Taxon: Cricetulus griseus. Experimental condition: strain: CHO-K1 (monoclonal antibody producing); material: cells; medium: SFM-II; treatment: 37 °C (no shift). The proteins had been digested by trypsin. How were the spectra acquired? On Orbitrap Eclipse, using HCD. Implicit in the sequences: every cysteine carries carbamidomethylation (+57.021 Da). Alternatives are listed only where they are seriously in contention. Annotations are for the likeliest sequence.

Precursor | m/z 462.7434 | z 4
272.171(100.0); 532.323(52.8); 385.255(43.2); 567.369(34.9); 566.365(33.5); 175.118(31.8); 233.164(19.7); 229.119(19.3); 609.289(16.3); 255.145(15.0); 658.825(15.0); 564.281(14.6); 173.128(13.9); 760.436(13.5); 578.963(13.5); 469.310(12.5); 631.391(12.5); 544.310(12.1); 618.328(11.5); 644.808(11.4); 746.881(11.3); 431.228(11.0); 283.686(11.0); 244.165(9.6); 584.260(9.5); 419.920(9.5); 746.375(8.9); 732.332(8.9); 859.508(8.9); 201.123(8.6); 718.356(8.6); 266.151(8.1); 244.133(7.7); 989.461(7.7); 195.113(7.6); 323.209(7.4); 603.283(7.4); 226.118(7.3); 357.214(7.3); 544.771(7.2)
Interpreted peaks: 272.171: y2; 532.323: y4; 385.255: y3; 175.118: y1; 229.119: b2; 609.289: b10^2; 255.145: y2-17; 658.825: b11^2; 760.436: y6; 578.963: y14^3; 631.391: y5; 746.881: y12^2 isotope; 746.375: y12^2; 732.332: b6; 859.508: y7; 201.123: a2; 989.461: b8; 603.283: b5; 357.214: b3; 544.771: b9^2
Peptide call: LDKMDEEKVEVFLPR [99%]
Mods: none; Monoisotopic mass: 1846.9499 Da; Precursor mass error: -2.9 ppm; Bond coverage: 12 of 14; Neutral mass: 1846.944 Da; Residues the ladder does not order: M4-D5, E7-K8